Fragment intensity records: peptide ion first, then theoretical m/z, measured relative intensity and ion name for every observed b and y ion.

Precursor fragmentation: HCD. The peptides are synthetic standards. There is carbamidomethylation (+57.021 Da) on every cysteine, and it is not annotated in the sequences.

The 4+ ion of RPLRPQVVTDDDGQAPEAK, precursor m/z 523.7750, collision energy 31
147.113 38 y1
175.120 25 b4(3+)
218.150 39 y2
222.626 13 y4(2+)
258.145 12 y5(2+)
347.193 6 y3
424.267 8 b7(2+)
444.245 73 y4
473.801 35 b8(2+)
483.920 4 b13(3+)
550.285 5 b15(3+)
581.838 70 b10(2+)
639.352 100 b11(2+)
643.341 11 y6
696.865 66 b12(2+)
725.376 49 b13(2+)
789.405 12 b14(2+)
815.389 6 y8
863.424 18 y16(2+)

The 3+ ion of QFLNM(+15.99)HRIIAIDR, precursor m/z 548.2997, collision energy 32
175.119 100 y1
276.134 9 b2
290.146 7 y2
389.218 6 b3
403.230 12 y3
428.772 35 y7(2+)
474.267 50 y4
497.301 60 y8(2+)
570.819 33 y9(2+)
587.351 41 y5
627.840 94 y10(2+)
684.382 99 y11(2+)
757.917 31 y12(2+)

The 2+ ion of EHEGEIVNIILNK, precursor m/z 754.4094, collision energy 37
147.113 25 y1
261.156 54 y2
267.109 100 b2
374.240 37 y3
396.151 31 b3
397.688 3 b7(2+)
453.173 9 b4
454.709 6 b8(2+)
487.324 19 y4
582.215 26 b5
600.408 4 y5
689.888 4 y12(2+)
695.299 31 b6
714.451 10 y6
794.368 21 b7
813.519 7 y7
908.411 41 b8
926.603 4 y8
1021.495 25 b9
1112.667 10 y10
1134.579 6 b10
1241.710 10 y11

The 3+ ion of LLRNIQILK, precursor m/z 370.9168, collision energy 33
147.113 100 y1
227.175 12 b2
260.197 54 y2
373.281 13 y3
383.277 21 b3
442.787 8 y7(2+)
497.319 87 b4
499.329 18 y8(2+)
501.340 9 y4
610.404 14 b5
738.462 58 b6
851.546 13 b7

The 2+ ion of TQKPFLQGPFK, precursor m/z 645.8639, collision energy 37
147.113 17 y1
230.114 44 b2
294.181 6 y2
358.208 16 b3
358.211 16 b6(2+)
391.234 21 y3
448.255 63 y4
455.261 2 b4
467.263 5 y8(2+)
499.277 2 b9(2+)
531.311 6 y9(2+)
576.314 17 y5
602.330 1 b5
689.398 24 y6
715.414 1 b6
836.466 14 y7
843.472 1 b7
900.494 1 b8
933.519 100 y8
1061.614 14 y9
1144.615 1 b10

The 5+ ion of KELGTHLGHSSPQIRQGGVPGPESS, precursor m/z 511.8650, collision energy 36
106.050 77 y1
193.082 78 y2
258.145 8 b2
325.179 2 b9(3+)
333.682 5 b6(2+)
354.189 7 b10(3+)
371.229 4 b3
383.200 5 b11(3+)
418.735 4 b8(2+)
419.177 6 y4
428.250 2 b4
487.264 22 b9(2+)
529.298 3 b5
530.780 13 b10(2+)
573.251 8 y6
574.296 19 b11(2+)
592.307 5 y12(2+)
609.659 7 b17(3+)
628.666 100 b18(3+)
661.689 90 b19(3+)
666.357 7 b6
686.852 4 b13(2+)
713.047 22 b21(3+)
743.394 3 b14(2+)
779.441 4 b7
836.462 16 b8
913.985 5 b17(2+)
942.495 26 b18(2+)
992.030 14 b19(2+)

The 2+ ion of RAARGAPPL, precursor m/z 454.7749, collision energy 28
228.146 1 b2
229.155 1 y2
256.656 1 b5(2+)
292.175 1 b6(2+)
326.207 5 y3
340.701 1 b7(2+)
389.228 1 b8(2+)
455.284 100 b4
583.342 1 b6
752.441 1 y8

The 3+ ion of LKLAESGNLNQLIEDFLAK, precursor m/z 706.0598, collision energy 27
147.113 7 y1
218.150 6 y2
242.186 9 b2
331.234 6 y3
418.232 12 y7(2+)
463.769 5 b9(2+)
520.790 16 b10(2+)
538.803 6 y9(2+)
555.350 10 b5
584.820 39 b11(2+)
593.329 13 y5
641.362 7 b12(2+)
722.372 62 y6
813.446 16 b8
835.456 100 y7
926.531 17 b9
937.997 9 y17(2+)
948.540 53 y8
1040.573 19 b10
1076.599 12 y9
1168.632 17 b11
1190.642 6 y10